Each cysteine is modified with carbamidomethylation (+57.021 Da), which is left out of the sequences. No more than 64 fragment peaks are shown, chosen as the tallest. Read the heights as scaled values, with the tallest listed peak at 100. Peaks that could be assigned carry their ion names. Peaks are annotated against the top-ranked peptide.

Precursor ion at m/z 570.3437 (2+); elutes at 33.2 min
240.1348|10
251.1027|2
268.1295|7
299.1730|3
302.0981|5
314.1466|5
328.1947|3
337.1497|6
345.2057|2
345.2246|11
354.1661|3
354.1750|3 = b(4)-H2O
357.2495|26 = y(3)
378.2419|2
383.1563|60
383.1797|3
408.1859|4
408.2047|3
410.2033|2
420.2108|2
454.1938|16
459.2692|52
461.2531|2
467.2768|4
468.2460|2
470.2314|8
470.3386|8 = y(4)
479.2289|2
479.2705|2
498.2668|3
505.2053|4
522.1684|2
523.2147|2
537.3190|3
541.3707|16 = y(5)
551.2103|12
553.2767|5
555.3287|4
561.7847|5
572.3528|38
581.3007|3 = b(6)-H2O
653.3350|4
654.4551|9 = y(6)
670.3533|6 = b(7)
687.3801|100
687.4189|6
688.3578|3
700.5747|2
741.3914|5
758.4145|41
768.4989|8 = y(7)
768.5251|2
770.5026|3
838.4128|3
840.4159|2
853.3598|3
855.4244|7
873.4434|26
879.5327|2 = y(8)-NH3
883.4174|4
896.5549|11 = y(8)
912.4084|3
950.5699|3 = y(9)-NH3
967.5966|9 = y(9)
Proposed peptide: TAAQNIALPLK
Chance of being right: 99%
Theoretical neutral mass: 1138.6710 Da; Precursor mass error: +1.6 ppm; Explained intensity: 17%; Observed mass: 1138.673 Da; Residues whose order the peaks leave open: T1-A2, P9-K11

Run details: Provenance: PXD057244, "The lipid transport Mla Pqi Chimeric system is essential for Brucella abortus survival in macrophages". Organism of origin: Brucella abortus. Conditions of this sample: material: cell lysate; extract: Strep-tag affinity pull-down of MpcA (MagStrep XT beads). The digesting enzyme was trypsin. Data were collected on timsTOF Pro.